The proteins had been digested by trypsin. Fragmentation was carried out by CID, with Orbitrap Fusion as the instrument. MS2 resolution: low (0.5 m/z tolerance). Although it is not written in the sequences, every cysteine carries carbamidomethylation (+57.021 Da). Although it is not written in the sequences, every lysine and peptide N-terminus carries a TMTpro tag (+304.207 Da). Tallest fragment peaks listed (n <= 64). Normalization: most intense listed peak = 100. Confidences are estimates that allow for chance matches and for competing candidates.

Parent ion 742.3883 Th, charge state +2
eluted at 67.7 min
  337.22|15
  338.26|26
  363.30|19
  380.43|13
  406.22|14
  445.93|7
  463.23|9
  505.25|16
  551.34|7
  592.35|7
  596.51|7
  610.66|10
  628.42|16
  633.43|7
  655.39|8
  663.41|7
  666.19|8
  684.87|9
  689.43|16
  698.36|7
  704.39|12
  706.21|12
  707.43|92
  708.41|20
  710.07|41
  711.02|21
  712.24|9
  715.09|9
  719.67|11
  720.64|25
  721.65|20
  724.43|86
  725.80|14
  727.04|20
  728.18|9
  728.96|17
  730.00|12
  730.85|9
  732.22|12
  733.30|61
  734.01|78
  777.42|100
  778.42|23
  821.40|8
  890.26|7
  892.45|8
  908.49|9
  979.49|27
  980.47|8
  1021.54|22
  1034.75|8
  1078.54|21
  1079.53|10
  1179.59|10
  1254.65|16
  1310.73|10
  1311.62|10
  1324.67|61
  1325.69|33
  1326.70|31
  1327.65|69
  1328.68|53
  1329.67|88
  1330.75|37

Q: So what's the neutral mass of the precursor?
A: That works out to 1482.762 Da: (m/z − 1.00728) × 2.

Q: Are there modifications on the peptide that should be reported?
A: No, nothing to report.

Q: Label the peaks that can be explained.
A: 463.23 [y4] | 663.41 [y6 +SL] | 777.42 [y7 +N] | 892.45 [y8 +D] | 979.49 [y9 +S] | 1078.54 [y10 +V] | 406.22 [b1 +T] | 505.25 [b2 +V] | 592.35 [b3 +S] | 707.43 [b4 +D] | 821.40 [b5 +N] | 908.49 [b6 +S] | 1021.54 [b7 +L] | 689.43 [b4-H2O] | 733.30 [precursor-H2O 2+] | 708.41 [b4 M+1] | 778.42 [y7 M+1] | 980.47 [y9 M+1] | 1079.53 [y10 M+1]

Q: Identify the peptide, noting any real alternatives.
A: TVSDNSLSNSR
Confidence: very high

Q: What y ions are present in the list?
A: y4, y6, y7, y8, y9 and y10.